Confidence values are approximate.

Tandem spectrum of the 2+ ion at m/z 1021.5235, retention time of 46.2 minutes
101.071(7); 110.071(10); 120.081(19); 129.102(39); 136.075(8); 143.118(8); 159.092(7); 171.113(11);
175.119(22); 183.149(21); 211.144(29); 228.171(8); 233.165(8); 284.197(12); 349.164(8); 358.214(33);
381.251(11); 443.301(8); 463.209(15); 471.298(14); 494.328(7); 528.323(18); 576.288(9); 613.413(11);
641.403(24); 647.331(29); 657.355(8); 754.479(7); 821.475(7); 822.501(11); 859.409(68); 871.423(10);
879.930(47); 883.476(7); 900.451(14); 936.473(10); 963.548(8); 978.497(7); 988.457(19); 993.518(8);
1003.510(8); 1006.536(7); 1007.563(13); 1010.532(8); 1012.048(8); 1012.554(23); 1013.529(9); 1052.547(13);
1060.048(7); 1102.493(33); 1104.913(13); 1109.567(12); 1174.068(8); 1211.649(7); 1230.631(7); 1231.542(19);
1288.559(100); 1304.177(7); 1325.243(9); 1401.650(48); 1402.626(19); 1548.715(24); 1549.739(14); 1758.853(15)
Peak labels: 175.119: y1, 349.164: y2, 463.209: y3, 576.288: y4, 647.331: y5, 859.409: y7, 988.457: y8, 1102.493: y9, 1231.542: y10, 1288.559: y11, 1401.650: y12, 1548.715: y13, 1758.853: y15, 879.930: y15²⁺, 936.473: y16²⁺, 171.113: b2, 284.197: b3, 381.251: b4, 494.328: b5, 641.403: b6, 754.479: b7, 871.423: y15-NH3²⁺, 143.118: a2, 183.149: internal-LP-CO, 211.144: internal-LP, 358.214: internal-PLF, 471.298: internal-LPLF, 528.323: internal-PLFLG, 120.081: imm F
Possible identities:
1) GLLPLFLGENEPDALNC[Propionamide]R 90%
Elemental formula: C90H144N24O28S
Monoisotopic mass: 2041.0303 Da
Precursor error: +1.1 ppm
Share of listed intensity explained: 65%
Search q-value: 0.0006
Source protein: Uncharacterized protein (Amuc_1993, B2UP33)
Location: 84-101
Protein's organism: Akkermansia muciniphila
Precursor neutral mass: 2041.032 Da
Residues the ladder does not order: G1-L2, P12-D13

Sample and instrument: The sample analysed here came from Akkermansia muciniphila ATCC BAA-835. Experimental condition: strain: MucT (ATCC BAA-835); material: cells; medium: basal medium; treatment: vehicle control; time: 12 h. The protease here was trypsin. Acquisition details: instrument Orbitrap Exploris 480, fragmentation HCD.